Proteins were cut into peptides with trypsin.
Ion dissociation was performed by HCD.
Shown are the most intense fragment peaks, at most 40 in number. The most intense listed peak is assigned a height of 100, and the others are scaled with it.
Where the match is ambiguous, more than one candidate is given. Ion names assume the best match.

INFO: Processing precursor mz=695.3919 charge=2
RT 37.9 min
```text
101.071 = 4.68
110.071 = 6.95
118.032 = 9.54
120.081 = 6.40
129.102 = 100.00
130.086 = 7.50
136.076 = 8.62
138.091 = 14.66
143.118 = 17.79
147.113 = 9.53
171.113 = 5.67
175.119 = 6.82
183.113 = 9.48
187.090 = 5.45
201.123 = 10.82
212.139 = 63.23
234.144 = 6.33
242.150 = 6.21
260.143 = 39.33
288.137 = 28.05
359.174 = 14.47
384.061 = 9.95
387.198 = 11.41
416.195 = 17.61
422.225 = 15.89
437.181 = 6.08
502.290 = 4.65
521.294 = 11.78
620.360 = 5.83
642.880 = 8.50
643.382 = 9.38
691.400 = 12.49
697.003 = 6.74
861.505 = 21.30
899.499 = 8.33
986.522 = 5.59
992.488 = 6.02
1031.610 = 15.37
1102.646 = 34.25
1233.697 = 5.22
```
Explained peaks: 129.102 [a1], 130.086 [y1-17], 143.118 [GL-28 internal], 147.113 [y1], 171.113 [GL internal], 234.144 [y2], 242.150 [AGL internal], 260.143 [a2], 288.137 [b2], 359.174 [b3], 416.195 [b4], 422.225 [y4], 521.294 [y5], 620.360 [y6], 691.400 [y7], 861.505 [y9], 1031.610 [y11], 1102.646 [y12], 1233.697 [y13]
Possible peptides: {"[+57.0215]-VMAGLGIAVVSTSK": "85%", "something else": "15%"}
Mass error: -0.4 ppm; Bonds covered: 11 of 13; Observed mass: 1388.769 Da; Order not fixed by the main ion series: G6-I7, S11-T12